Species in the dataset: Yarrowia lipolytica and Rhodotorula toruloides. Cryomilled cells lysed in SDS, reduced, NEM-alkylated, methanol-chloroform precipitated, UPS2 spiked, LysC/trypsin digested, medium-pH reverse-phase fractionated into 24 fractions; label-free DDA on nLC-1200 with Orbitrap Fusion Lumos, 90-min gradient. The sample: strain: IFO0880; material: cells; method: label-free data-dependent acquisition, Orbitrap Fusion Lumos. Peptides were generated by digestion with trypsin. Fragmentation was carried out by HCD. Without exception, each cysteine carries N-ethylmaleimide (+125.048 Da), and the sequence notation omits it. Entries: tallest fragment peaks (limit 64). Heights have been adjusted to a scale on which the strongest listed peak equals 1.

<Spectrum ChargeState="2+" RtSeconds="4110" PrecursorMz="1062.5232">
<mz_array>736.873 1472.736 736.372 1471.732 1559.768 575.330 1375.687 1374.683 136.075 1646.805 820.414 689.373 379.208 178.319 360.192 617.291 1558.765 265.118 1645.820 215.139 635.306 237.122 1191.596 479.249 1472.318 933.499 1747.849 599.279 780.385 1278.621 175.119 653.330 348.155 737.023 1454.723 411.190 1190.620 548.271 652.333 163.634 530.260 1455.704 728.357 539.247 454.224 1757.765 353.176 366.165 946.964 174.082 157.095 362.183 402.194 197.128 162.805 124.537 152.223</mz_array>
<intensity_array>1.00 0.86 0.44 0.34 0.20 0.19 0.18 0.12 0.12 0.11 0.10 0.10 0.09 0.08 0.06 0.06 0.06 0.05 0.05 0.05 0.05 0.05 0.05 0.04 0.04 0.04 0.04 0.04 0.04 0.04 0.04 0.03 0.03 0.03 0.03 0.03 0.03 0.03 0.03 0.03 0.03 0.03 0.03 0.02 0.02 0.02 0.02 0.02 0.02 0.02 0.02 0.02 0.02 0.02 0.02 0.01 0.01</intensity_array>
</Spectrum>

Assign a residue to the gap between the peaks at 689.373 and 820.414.
The distance between the peaks is 131.041, which fits the residue mass of methionine (M), 131.040.

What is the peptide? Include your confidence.
LTYTSSPPSEQIMNPVGFR [0.99]

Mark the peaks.
y1 at 175.119; y3 at 379.208; y5 at 575.330; y6 at 689.373; y7 at 820.414; y8 at 933.499; y12 at 1374.683; y13 at 1471.732; y13^2 at 736.372; y14 at 1558.765; b2 at 215.139; b4 at 479.249; y3-NH3 at 362.183; b2-H2O at 197.128; b3-H2O at 360.192; b5-H2O at 548.271; b6-H2O at 635.306; internal VG at 157.095; internal TY-CO at 237.122; internal TY at 265.118; internal TYT-H2O at 348.155; internal TYT at 366.165; internal PPSE at 411.190; internal PPSEQ at 539.247; internal PPSEQI at 652.333; immonium Y at 136.075; y12 isotope at 1375.687

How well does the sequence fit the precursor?
The error is -1.8 ppm relative to the theoretical m/z of 1062.5251.

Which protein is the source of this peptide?
Mannose-6-phosphate isomerase (Rt10032_c06g2733, A0A511KFL1, Rhodotorula toruloides), residues 324 to 342 (shared; other genes: 3).

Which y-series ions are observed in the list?
y1, y3, y5, y6, y7, y8, y12, y13 and y14.